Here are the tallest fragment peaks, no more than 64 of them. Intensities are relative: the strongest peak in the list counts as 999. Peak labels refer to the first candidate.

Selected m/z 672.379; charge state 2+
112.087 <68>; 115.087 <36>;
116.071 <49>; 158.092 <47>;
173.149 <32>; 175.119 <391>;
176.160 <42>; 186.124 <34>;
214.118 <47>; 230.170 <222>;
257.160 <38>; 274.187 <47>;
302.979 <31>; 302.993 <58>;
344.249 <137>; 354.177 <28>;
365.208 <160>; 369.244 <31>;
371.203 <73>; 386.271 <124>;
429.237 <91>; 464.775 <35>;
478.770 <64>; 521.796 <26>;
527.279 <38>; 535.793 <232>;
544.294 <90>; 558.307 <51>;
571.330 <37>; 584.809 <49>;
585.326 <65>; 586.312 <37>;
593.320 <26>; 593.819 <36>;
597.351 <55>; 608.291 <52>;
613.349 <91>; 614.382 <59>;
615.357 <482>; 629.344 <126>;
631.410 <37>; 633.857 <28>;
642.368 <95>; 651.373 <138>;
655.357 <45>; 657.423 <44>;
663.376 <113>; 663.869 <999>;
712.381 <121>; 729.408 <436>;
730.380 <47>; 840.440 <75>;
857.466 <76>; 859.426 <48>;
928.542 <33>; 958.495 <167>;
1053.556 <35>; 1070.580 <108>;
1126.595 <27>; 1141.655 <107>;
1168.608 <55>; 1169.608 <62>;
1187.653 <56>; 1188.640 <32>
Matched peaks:
imm. R-NH3	112.087
y1-NH3	158.092
y1	175.119
internal VN-CO	186.124
internal VN	214.118
intact tag	230.170
y2-NH3	257.160
y2	274.187
b4++	365.208
y3-NH3	371.203
b1	386.271
b5++	429.237
b6++	478.770
b7-NH3++	527.279
b7++	535.793
b8++	585.326
b3-NH3	597.351
b3	614.382
y5	615.357
precursor-H2O++	663.376
precursor-NH3++	663.869
b4-NH3	712.381
b4	729.408
y6	730.380
b5-NH3	840.440
b5	857.466
y7	859.426
y8	958.495
b7-NH3	1053.556
b7	1070.580
Likeliest peptide: [TMT6plex]-RVEDQVNVR
Posterior probability: 0.99
PTMs: a TMT 6/10/11-plex tag on the N-terminus
Chemical formula: C53[13C]4H99N18[15N]O18
Calculated mass: 1342.7520 Da
Explained intensity: 71%
Bonds covered: 8 of 8
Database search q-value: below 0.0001
Precursor neutral mass: 1342.743 Da
Order taken from the database: none

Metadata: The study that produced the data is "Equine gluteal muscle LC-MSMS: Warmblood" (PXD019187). Species: Equus caballus. Sample conditions: strain: Warmblood; material: gluteus medius muscle; mixed groups: myofibrillar myopathy and control horses in one TMT10 set; extract: RIPA buffer protein extract, tryptic peptides. The sample was digested using trypsin. Note that the instrument was Q Exactive HF.